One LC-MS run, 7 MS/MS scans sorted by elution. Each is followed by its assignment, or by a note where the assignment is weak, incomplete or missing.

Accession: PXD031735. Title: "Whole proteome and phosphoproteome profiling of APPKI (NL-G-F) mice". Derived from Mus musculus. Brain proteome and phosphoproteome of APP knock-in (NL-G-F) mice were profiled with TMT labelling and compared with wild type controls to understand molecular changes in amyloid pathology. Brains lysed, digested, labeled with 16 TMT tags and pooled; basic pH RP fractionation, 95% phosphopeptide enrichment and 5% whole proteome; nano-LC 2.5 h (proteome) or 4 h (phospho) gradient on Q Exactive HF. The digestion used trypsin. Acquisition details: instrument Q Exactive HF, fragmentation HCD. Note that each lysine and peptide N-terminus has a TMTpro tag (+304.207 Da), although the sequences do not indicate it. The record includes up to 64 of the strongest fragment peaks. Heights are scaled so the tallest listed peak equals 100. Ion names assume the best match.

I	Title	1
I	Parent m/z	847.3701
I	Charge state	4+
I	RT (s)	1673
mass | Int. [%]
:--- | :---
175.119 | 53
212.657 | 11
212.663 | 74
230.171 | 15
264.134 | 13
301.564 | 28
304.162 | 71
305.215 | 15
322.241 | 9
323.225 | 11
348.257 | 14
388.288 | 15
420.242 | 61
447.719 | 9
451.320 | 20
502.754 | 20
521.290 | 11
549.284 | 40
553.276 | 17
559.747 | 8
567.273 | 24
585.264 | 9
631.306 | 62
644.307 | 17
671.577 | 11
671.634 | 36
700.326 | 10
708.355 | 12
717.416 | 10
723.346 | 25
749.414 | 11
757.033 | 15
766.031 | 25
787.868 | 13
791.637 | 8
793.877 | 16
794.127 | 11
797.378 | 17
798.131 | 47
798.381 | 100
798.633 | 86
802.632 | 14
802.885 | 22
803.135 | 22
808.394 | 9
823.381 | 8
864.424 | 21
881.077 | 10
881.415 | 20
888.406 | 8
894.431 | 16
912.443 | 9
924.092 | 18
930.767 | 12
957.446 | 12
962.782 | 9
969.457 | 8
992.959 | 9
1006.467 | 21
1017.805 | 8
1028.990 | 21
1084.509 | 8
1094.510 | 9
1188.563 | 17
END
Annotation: {"175.119": "y1+", "304.162": "y2+", "631.306": "y5+", "420.242": "b1+", "549.284": "b2+", "502.754": "b6++", "567.273": "b7++", "723.346": "b10++", "787.868": "b11++", "823.381": "b12++", "644.307": "b14+++", "797.378": "y7-H3PO4+", "894.431": "y8-H3PO4+", "447.719": "y8-H3PO4++", "957.446": "b14-NH3++", "992.959": "b15-NH3++", "1084.509": "b17-H3PO4++", "521.290": "a2+", "585.264": "int PSRDE", "305.215": "cleaved tag", "798.381": "y7-H3PO4+ isotope"}
Best candidate: DEPSRDEPSQEAERAPS(+79.97)QPPS(+79.97)PTEER as its M+1 isotope [highly likely, 95%]
Modifications: phosphorylation on S17 and phosphorylation on S21

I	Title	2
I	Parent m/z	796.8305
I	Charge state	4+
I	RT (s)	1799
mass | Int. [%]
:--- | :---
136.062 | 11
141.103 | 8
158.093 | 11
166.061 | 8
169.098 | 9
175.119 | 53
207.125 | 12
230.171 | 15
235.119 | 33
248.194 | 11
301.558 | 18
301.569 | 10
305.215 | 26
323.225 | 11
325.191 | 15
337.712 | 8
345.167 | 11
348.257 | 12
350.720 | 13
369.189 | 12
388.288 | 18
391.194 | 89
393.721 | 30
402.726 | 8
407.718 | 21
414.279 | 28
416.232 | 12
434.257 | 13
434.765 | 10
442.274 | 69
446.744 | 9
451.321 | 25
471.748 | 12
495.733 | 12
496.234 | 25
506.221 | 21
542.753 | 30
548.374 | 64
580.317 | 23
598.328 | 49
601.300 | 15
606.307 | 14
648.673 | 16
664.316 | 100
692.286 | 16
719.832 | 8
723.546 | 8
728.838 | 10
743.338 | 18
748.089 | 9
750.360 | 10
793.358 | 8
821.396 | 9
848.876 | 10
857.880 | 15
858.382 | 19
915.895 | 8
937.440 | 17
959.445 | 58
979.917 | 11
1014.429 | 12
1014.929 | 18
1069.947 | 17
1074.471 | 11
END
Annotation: {"175.119": "y1+", "391.194": "y3+", "506.221": "y4+", "692.286": "y6+", "959.445": "y9+", "1074.471": "y10+", "664.316": "y12++", "728.838": "y13++", "857.880": "y15++", "979.917": "y17++", "442.274": "b1+", "793.358": "b4+", "158.093": "y1-NH3+", "719.832": "y13-H2O++", "848.876": "y15-H2O++", "1014.429": "y18-H3PO4++", "598.328": "b3-H3PO4+", "414.279": "a1+", "207.125": "int PH-CO", "235.119": "int PH", "369.189": "int PRD", "305.215": "cleaved tag", "858.382": "y15++ isotope", "1014.929": "y18-H3PO4++ isotope"}
Best candidate: HSS(+79.97)PHQS(+79.97)EDEEEPRDGPLGEDSER as its M+1 isotope [more likely than not, 75%] / HS(+79.97)SPHQS(+79.97)EDEEEPRDGPLGEDSER as its M+1 isotope [less likely, 20%]

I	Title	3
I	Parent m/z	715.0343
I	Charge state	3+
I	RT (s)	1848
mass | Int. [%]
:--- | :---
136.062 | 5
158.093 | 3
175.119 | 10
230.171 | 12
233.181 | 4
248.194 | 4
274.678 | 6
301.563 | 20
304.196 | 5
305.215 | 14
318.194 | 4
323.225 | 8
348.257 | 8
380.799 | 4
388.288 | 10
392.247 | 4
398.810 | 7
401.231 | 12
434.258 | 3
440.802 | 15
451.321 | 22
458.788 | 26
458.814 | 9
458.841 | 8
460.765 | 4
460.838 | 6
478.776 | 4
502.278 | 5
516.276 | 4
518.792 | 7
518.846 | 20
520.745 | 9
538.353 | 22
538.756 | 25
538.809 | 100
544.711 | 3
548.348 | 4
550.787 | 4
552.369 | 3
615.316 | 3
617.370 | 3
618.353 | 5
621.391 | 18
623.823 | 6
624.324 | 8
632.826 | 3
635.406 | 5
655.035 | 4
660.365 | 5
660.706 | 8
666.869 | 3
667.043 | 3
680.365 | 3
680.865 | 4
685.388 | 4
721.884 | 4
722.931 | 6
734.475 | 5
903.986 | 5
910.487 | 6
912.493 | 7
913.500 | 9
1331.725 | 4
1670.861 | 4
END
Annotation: {"451.321": "y1+", "538.353": "y2+", "685.388": "y3+", "392.247": "b1+", "548.348": "b2+", "274.678": "b2++", "318.194": "b3++", "621.391": "y3-CH4SO+", "734.475": "y4-CH4SO+", "617.370": "b3-H2O+", "618.353": "b3-NH3+", "401.231": "b5-H3PO4++", "516.276": "b7-H3PO4++", "623.823": "b9-H3PO4++", "680.365": "b10-H3PO4++", "305.215": "cleaved tag", "624.324": "b9-H3PO4++ isotope", "680.865": "b10-H3PO4++ isotope"}
Best candidate: SRSPS(+79.97)TESQLM(+15.99)SK as its M+1 isotope [more likely than not, 80%]

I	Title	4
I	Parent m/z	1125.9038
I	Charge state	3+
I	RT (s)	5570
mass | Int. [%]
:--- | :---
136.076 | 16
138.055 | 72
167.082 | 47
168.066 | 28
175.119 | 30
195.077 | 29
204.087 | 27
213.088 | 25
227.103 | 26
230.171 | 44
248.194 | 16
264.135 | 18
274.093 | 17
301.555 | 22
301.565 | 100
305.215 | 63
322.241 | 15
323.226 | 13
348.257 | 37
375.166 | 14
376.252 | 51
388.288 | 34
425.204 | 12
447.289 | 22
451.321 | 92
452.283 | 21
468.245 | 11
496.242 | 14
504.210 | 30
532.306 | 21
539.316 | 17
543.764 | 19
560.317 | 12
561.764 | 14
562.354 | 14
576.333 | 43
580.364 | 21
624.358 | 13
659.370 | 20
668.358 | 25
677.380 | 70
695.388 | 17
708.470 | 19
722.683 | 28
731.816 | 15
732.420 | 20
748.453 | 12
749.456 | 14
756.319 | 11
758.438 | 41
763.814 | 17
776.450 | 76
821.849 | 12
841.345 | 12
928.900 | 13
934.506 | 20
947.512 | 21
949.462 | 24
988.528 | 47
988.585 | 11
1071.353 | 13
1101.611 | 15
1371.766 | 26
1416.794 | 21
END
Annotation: {"451.321": "y1+", "708.470": "y3+", "376.252": "b1+", "447.289": "b2+", "576.333": "b3+", "677.380": "b4+", "776.450": "b5+", "988.528": "b7+", "1101.611": "b8+", "624.358": "y9-H3PO4++", "659.370": "b4-H2O+", "758.438": "b5-H2O+", "348.257": "a1+", "748.453": "a5+", "425.204": "int PPTE", "496.242": "int PPTEA", "305.215": "cleaved tag", "749.456": "a5+ isotope"}
Best candidate: AAETVPDLPS(+79.97)PPTEAPAPASNTS(+79.97)TRK as its M+2 isotope [about even, 40%] / AAETVPDLPS(+79.97)PPTEAPAPAS(+79.97)NTSTRK as its M+2 isotope [less likely, 20%] / AAETVPDLPS(+79.97)PPTEAPAPASNT(+79.97)STRK as its M+2 isotope [less likely, 10%] / AAETVPDLPSPPT(+79.97)EAPAPASNTS(+79.97)TRK as its M+2 isotope [less likely, 5%]

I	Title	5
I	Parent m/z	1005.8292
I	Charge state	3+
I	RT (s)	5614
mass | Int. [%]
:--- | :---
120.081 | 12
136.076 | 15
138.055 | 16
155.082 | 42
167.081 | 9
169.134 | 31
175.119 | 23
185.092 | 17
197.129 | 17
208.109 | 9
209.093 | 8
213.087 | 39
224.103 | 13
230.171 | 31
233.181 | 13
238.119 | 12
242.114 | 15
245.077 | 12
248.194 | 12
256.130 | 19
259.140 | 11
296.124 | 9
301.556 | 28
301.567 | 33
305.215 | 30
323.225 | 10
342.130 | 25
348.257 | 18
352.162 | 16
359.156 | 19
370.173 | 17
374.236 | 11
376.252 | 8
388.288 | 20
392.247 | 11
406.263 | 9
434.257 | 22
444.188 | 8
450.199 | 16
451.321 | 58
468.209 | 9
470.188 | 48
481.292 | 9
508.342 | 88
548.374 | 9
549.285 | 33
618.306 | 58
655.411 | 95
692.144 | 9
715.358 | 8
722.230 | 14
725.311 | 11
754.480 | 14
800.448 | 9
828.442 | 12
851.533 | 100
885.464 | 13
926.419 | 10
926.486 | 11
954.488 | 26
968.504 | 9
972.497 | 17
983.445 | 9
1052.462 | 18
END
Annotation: {"451.321": "y1+", "508.342": "y2+", "655.411": "y3+", "754.480": "y4+", "851.533": "y5+", "434.257": "b1+", "549.285": "b2+", "926.419": "b5+", "983.445": "b6+", "618.306": "b3-H3PO4+", "715.358": "b4-H3PO4+", "828.442": "b5-H3PO4+", "885.464": "b6-H3PO4+", "972.497": "b7-H3PO4+", "1052.462": "b7-H2O+", "406.263": "a1+", "155.082": "int PG", "167.081": "int SP-H2O", "169.134": "int PV-CO", "185.092": "int SP", "197.129": "int PV", "213.087": "int PD", "224.103": "int GSP-H2O", "238.119": "int PGT-H2O", "242.114": "int GSP", "245.077": "int DE", "256.130": "int PGT", "342.130": "int PDE", "370.173": "int PGSQ", "468.209": "int PGTPD", "470.188": "int PDEQ", "120.081": "imm F", "305.215": "cleaved tag"}
Best candidate: EDS(+79.97)PLGSPGSQPGTPDEQPVFGK as its M+1 isotope [almost certain, 98%]
Modifications: phosphorylation on S3

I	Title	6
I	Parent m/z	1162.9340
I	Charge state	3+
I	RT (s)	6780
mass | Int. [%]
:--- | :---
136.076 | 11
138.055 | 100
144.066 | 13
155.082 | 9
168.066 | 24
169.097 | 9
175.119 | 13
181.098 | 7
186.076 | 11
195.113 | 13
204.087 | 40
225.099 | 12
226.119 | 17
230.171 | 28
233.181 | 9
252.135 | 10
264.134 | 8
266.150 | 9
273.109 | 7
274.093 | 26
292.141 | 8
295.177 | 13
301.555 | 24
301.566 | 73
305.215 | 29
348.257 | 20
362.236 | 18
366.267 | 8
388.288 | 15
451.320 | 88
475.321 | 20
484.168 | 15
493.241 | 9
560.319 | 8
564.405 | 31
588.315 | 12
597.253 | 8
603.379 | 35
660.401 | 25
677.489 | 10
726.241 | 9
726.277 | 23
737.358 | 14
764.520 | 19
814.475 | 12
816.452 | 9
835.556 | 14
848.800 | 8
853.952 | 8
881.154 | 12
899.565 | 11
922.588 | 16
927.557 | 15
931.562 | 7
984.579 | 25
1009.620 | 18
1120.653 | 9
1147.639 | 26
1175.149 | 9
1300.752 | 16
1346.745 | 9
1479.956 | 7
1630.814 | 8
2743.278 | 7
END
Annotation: {"451.320": "y1+", "564.405": "y2+", "677.489": "y3+", "764.520": "y4+", "835.556": "y5+", "922.588": "y6+", "1009.620": "y7+", "1300.752": "y10+", "362.236": "b1+", "475.321": "b2+", "603.379": "b3+", "660.401": "b4+", "814.475": "b6+", "927.557": "b7+", "984.579": "b8+", "1147.639": "b9+", "899.565": "a7+", "292.141": "int PGH", "136.076": "imm Y", "305.215": "cleaved tag"}
Best candidate: GLQGPGLGYPTS(+79.97)STEDLQPGHSSASLIK as its M+1 isotope [less likely, 30%] / GLQGPGLGYPTSS(+79.97)TEDLQPGHSSASLIK as its M+1 isotope [less likely, 25%] / GLQGPGLGYPT(+79.97)SSTEDLQPGHSSASLIK as its M+1 isotope [less likely, 25%] / GLQGPGLGYPTSST(+79.97)EDLQPGHSSASLIK as its M+1 isotope [less likely, 15%]

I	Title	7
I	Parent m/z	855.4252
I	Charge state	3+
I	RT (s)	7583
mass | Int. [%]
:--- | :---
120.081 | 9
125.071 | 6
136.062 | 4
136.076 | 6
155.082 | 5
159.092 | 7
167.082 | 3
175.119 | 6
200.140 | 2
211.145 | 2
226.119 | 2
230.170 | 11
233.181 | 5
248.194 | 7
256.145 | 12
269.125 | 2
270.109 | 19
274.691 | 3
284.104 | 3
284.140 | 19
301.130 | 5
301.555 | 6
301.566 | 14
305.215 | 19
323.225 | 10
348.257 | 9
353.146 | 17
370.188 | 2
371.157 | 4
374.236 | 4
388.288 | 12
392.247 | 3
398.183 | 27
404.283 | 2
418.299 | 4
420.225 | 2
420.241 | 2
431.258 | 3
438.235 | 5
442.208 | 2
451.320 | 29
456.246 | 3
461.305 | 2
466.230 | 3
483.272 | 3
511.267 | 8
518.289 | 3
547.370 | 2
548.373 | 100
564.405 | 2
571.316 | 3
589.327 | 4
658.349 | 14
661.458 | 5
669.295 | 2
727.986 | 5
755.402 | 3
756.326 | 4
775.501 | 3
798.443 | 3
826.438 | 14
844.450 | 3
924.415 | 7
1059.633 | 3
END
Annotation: {"451.320": "y1+", "548.373": "y2+", "274.691": "y2++", "661.458": "y3+", "775.501": "y4+", "392.247": "b1+", "798.443": "y12-NH3++", "431.258": "b2-H2O+", "518.289": "b3-H3PO4+", "589.327": "b4-H3PO4+", "669.295": "b4-H2O+", "756.326": "b5-H3PO4+", "924.415": "b7-H3PO4+", "226.119": "int APG", "270.109": "int PGD", "371.157": "int PGDT", "398.183": "int PWN", "511.267": "int LPWN", "159.092": "imm W", "305.215": "cleaved tag"}
Best candidate: SGS(+79.97)AS(+79.97)PAPGDTLPWNLPK as its M+1 isotope [about even, 55%] / S(+79.97)GSAS(+79.97)PAPGDTLPWNLPK as its M+1 isotope [less likely, 30%] / SGS(+79.97)ASPAPGDT(+79.97)LPWNLPK as its M+1 isotope [less likely, 10%]